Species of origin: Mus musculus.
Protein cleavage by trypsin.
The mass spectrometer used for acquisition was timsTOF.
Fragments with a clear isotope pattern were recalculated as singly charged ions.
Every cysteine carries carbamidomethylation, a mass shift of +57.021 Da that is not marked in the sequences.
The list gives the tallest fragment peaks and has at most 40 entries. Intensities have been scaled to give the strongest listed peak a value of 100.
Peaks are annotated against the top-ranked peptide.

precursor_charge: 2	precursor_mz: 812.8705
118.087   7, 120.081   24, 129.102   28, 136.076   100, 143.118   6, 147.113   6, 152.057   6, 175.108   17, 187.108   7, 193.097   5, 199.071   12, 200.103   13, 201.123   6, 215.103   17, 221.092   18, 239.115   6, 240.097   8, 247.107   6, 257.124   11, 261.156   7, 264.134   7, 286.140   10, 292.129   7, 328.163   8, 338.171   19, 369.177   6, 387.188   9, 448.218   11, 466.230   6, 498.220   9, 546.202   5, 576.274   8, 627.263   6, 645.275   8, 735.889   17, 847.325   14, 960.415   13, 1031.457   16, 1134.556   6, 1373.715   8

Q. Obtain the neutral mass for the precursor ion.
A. Multiplying (m/z − 1.00728) by 2 gives a neutral mass of 1623.726 Da.

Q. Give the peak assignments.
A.
118.087  y1
175.108  y2
338.171  y3
466.230  y4
215.103  b2
286.140  b3
387.188  b4
645.275  b6
847.325  b8
960.415  b9
1031.457  b10
448.218  y4-H2O
369.177  b4-H2O
498.220  b5-H2O
627.263  b6-H2O
187.108  a2
193.097  internal YG-CO
200.103  internal AQ
221.092  internal YG
257.124  internal QQ
264.134  internal QY-CO
292.129  internal QY
328.163  internal AQQ
136.076  Y immonium

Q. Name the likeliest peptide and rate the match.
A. VDATEESDLAQQYGV
Chance of being right: 99%
Next best: none

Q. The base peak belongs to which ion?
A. Identity of m/z 136.076: Y immonium - the immonium ion of tyrosine.